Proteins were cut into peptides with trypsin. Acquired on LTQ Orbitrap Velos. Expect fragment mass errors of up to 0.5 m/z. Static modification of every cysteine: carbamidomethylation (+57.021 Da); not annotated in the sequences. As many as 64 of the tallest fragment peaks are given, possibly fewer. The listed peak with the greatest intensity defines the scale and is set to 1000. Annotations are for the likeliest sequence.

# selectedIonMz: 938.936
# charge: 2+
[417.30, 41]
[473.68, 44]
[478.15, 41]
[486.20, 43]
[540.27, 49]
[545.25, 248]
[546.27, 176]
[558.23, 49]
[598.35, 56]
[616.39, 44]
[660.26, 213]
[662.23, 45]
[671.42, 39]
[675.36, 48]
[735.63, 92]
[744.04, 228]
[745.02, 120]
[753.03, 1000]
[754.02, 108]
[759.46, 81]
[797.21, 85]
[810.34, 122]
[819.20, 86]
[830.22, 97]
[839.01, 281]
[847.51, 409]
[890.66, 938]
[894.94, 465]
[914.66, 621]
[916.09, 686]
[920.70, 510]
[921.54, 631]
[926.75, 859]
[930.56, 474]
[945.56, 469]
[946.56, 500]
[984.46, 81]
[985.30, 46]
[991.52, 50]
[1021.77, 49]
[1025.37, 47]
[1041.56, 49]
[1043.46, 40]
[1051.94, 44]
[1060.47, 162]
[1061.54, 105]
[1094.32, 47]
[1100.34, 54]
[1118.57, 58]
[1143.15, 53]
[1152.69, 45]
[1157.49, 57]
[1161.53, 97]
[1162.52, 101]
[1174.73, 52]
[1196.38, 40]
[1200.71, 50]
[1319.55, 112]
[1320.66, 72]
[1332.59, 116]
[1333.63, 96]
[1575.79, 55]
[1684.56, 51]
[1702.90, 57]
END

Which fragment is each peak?
417.30 -> y3 | 545.25 -> y4 | 660.26 -> y5 | 759.46 -> y6 | 945.56 -> y8 | 1060.47 -> y9 | 1161.53 -> y10 | 1319.55 -> y12 | 753.03 -> y14 2+ | 810.34 -> y15 2+ | 839.01 -> y16 2+ | 558.23 -> b6 | 1118.57 -> b12 | 1332.59 -> b14 | 1702.90 -> b17 | 1043.46 -> y9-NH3 | 744.04 -> y14-H2O 2+ | 540.27 -> b6-H2O | 598.35 -> b7-NH3 | 1100.34 -> b12-H2O | 1684.56 -> b17-H2O | 1061.54 -> y9 isotope | 1320.66 -> y12 isotope | 1333.63 -> b14 isotope

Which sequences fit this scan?
ISGDGQGTTDGEVDKNQR (almost certain, 99%)

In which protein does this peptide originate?
Flowering time control protein FPA (FPA, Q8LPQ9), residues 852 to 869; the same sequence is also encoded elsewhere (other genes: 4).

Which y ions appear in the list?
y3, y4, y5, y6, y8, y9, y10, y12, y14, y15 and y16.

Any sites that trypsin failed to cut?
Missed sites: 1, after K15.